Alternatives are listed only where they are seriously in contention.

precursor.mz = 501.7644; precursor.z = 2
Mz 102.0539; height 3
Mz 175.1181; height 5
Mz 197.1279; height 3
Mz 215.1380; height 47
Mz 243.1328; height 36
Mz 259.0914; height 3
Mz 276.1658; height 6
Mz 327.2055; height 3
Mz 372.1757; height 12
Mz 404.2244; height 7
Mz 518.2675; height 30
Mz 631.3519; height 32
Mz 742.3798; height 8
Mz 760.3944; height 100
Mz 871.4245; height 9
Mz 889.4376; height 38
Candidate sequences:
#1 LEELNQTR (99%)
Modified residues: none; Mass error: +0.1 ppm; Explained intensity: 98%; Backbone bonds with an ion: 7 of 7; Specificity: one end was not made by the enzyme; Residues whose order the peaks leave open: none
Marked peaks: imm E 102.05; y1+ 175.12; a2+ 215.14; b2+ 243.13; internal-EE 259.09; y2+ 276.17; b3+ 372.18; y3+ 404.22; y4+ 518.27; y5+ 631.35; y6-H2O+ 742.38; y6+ 760.39; y7-H2O+ 871.42; y7+ 889.44

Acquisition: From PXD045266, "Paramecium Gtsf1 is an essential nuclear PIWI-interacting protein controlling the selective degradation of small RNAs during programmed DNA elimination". Sample: Paramecium triaurelia. Recorded for this sample: strain: 51; material: whole cells; time: about 1.5 h before onset of autogamy; extract: anti-FLAG immunoprecipitation. The digesting enzyme was trypsin. Acquisition instrument: LTQ Orbitrap Elite.